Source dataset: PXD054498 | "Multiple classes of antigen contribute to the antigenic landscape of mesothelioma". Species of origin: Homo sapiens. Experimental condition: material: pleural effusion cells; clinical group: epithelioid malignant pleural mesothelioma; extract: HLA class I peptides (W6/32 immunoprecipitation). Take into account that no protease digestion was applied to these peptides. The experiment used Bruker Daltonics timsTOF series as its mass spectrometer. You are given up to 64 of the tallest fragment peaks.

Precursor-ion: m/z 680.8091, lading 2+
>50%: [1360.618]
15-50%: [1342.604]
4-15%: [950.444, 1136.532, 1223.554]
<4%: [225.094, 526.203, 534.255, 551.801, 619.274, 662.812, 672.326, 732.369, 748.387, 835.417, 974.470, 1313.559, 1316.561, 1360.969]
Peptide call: HSWDSTISGSQR, probability 0.99
PTMs: none
Elemental formula: C56H85N19O21
Theoretical neutral mass: 1359.6167 Da
Matched intensity: 77%
Cleavages seen: 6 of 11
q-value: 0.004
Precursor neutral mass: 1359.604 Da
Order not fixed by the main ion series: T6-I7, S8-R12
Annotation:
225.09	b2
526.20	b4
534.26	y5
748.39	y7
835.42	y8
950.44	y9
1136.53	y10
1223.55	y11
1360.62	p